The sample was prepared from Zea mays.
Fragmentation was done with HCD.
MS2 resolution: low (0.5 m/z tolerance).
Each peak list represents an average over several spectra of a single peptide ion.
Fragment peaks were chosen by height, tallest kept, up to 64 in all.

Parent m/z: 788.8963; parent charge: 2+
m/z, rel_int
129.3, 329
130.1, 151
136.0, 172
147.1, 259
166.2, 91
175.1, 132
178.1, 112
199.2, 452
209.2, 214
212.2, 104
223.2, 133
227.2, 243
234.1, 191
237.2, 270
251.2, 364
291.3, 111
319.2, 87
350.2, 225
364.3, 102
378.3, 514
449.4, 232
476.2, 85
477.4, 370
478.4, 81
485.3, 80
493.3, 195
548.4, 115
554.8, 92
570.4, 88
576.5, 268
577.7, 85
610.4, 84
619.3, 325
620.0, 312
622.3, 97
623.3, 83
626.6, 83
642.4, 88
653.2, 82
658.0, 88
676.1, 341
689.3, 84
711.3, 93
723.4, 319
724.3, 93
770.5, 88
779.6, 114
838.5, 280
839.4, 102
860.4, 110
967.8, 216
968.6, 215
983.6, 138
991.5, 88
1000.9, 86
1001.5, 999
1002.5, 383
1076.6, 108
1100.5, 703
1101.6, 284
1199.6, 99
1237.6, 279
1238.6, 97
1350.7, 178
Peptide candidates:
* IILHVYDTEDSGSK (confidence 0.99)
Mods: none
Explained intensity: 65%
Order not fixed by the main ion series: none
Labelled peaks: 129.3 -> y(1)-H2O | 147.1 -> y(1) | 199.2 -> a(2) | 209.2 -> b(2)-H2O | 227.2 -> b(2) | 234.1 -> y(2) | 291.3 -> y(3) | 378.3 -> y(4) | 449.4 -> a(4) | 477.4 -> b(4) | 478.4 -> b(4) iso1 | 493.3 -> y(5) | 548.4 -> a(5) | 576.5 -> b(5) | 577.7 -> b(5) iso1 | 619.3 -> y(11)++ | 622.3 -> y(6) | 676.1 -> y(12)++ | 723.4 -> y(7) | 724.3 -> y(7) iso1 | 838.5 -> y(8) | 839.4 -> y(8) iso1 | 1001.5 -> y(9) | 1002.5 -> y(9) iso1 | 1100.5 -> y(10) | 1101.6 -> y(10) iso1 | 1199.6 -> b(10) | 1237.6 -> y(11) | 1238.6 -> y(11) iso1 | 1350.7 -> y(12)